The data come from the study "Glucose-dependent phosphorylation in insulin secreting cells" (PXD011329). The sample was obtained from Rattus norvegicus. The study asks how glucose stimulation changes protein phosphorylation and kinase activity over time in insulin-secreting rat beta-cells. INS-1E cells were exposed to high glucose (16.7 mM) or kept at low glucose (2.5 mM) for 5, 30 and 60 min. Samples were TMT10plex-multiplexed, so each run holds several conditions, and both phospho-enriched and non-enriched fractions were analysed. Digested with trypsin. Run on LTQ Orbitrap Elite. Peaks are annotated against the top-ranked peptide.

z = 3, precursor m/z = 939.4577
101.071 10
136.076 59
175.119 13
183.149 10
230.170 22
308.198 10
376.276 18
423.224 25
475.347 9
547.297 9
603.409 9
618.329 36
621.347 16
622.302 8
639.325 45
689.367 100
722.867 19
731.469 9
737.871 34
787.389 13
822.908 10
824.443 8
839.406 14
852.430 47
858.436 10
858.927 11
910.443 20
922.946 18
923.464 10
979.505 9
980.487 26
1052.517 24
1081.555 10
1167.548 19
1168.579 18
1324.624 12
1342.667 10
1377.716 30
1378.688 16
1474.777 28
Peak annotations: y1+ 175.119, y5+ 639.325, y7+ 839.406, y8+ 910.443, y10+ 1052.517, y11+ 1167.548, y14++ 737.871, b3+ 547.297, b4+ 618.329, b5+ 689.367, b6+ 852.430, b7+ 980.487, b9+ 1168.579, y5-NH3+ 622.302, b11-H2O+ 1324.624, internal-PPI 308.198, internal-PPID 423.224, Imm-Q 101.071, Imm-Y 136.076, tag ion 230.170
Peptide call: [+229.1629]-ESTAAYQTSSSPPIDAAAAEPYGFR
How sure: 99%
Modified residues: a TMT 6/10/11-plex tag on the N-terminus | Elemental formula: C121[13C]4H187N30[15N]O43 | Theoretical neutral mass: 2815.3504 Da | Precursor error: +0.3 ppm | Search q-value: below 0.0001 | Protein's organism: Rattus norvegicus | Measured neutral mass: 2815.351 Da | Order not shown by the fragments: E1-T3, T8-S9, P12-I14, A19-E20, P21-F24